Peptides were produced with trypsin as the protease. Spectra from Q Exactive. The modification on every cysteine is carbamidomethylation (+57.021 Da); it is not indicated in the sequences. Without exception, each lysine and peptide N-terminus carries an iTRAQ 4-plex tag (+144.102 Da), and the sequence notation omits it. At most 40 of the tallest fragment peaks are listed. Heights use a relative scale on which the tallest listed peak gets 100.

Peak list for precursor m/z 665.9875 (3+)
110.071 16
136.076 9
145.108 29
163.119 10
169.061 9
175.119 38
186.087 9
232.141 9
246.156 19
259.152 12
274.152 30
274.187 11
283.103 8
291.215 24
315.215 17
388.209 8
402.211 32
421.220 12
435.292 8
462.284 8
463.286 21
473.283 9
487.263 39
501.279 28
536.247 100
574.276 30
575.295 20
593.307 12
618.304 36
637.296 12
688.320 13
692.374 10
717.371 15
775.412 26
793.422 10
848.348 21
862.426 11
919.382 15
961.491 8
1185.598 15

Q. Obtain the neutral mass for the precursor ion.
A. That works out to 1994.941 Da: (m/z − 1.00728) × 3.

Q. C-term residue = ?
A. Arginine, i.e. R.

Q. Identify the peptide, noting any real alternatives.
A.
1. SPYTVTVGQACNPAACR - 0.99

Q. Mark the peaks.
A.
y1: 175.119
y5: 574.276
y6: 688.320
y7: 848.348
y8: 919.382
b1: 232.141
b4: 593.307
b5: 692.374
b6: 793.422
b4-H2O: 575.295
b6-H2O: 775.412
imm. Y: 136.076
whole tag: 145.108

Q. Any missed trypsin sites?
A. It has none.

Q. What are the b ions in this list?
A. b1, b4, b5 and b6.

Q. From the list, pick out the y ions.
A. y1, y5, y6, y7 and y8.

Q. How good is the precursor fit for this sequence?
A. The calculated m/z equals 665.9881; accordingly, the error equals -0.9 ppm.